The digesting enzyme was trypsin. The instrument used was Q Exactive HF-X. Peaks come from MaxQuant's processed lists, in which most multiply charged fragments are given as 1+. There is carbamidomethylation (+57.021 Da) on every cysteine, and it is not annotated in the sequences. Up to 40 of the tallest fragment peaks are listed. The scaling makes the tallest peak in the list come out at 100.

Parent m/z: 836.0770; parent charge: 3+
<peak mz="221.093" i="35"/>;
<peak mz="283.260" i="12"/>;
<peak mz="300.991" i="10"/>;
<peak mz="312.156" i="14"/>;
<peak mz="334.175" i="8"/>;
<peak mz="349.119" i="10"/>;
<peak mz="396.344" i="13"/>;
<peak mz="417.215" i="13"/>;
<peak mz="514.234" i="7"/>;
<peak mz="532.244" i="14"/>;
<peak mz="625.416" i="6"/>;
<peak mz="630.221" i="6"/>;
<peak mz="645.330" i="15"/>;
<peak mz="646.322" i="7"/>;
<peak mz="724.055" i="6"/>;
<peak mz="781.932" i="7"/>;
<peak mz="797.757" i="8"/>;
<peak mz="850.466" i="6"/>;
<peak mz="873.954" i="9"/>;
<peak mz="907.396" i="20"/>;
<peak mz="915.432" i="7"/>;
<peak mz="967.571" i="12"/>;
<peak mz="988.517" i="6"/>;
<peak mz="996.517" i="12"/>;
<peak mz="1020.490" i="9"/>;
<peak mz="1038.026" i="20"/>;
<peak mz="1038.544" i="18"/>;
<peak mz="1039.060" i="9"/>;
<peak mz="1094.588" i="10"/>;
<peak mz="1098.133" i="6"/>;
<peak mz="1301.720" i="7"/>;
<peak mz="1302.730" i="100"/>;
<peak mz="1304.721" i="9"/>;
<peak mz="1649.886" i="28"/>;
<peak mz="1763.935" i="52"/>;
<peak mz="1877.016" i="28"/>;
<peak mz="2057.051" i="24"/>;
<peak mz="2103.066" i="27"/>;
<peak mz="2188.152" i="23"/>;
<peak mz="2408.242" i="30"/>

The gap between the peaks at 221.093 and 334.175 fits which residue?
Subtraction gives 113.082, which matches the residue mass of leucine or isoleucine (L/I) (113.084).

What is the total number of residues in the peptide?
Residues: 22.

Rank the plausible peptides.
GYLT(+79.97)DLNSM(+15.99)IPTHGGDINDIK(+4.03)K(+4.03) - almost certain, 99%

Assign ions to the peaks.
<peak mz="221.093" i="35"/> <b2>;
<peak mz="283.260" i="12"/> <y2>;
<peak mz="300.991" i="10"/> <unassigned>;
<peak mz="312.156" i="14"/> <unassigned>;
<peak mz="334.175" i="8"/> <b3>;
<peak mz="349.119" i="10"/> <int NSM(+15.99)>;
<peak mz="396.344" i="13"/> <y3>;
<peak mz="417.215" i="13"/> <b4-H3PO4>;
<peak mz="514.234" i="7"/> <unassigned>;
<peak mz="532.244" i="14"/> <b5-H3PO4>;
<peak mz="625.416" i="6"/> <y5>;
<peak mz="630.221" i="6"/> <b5>;
<peak mz="645.330" i="15"/> <b6-H3PO4>;
<peak mz="646.322" i="7"/> <unassigned>;
<peak mz="724.055" i="6"/> <unassigned>;
<peak mz="781.932" i="7"/> <y14++>;
<peak mz="797.757" i="8"/> <unassigned>;
<peak mz="850.466" i="6"/> <unassigned>;
<peak mz="873.954" i="9"/> <y16-NH3++>;
<peak mz="907.396" i="20"/> <unassigned>;
<peak mz="915.432" i="7"/> <unassigned>;
<peak mz="967.571" i="12"/> <y9>;
<peak mz="988.517" i="6"/> <unassigned>;
<peak mz="996.517" i="12"/> <y18++>;
<peak mz="1020.490" i="9"/> <unassigned>;
<peak mz="1038.026" i="20"/> <unassigned>;
<peak mz="1038.544" i="18"/> <unassigned>;
<peak mz="1039.060" i="9"/> <unassigned>;
<peak mz="1094.588" i="10"/> <y20-H3PO4++>;
<peak mz="1098.133" i="6"/> <unassigned>;
<peak mz="1301.720" i="7"/> <unassigned>;
<peak mz="1302.730" i="100"/> <y12>;
<peak mz="1304.721" i="9"/> <unassigned>;
<peak mz="1649.886" i="28"/> <y15>;
<peak mz="1763.935" i="52"/> <y16>;
<peak mz="1877.016" i="28"/> <y17>;
<peak mz="2057.051" i="24"/> <unassigned>;
<peak mz="2103.066" i="27"/> <unassigned>;
<peak mz="2188.152" i="23"/> <y20-H3PO4>;
<peak mz="2408.242" i="30"/> <unassigned>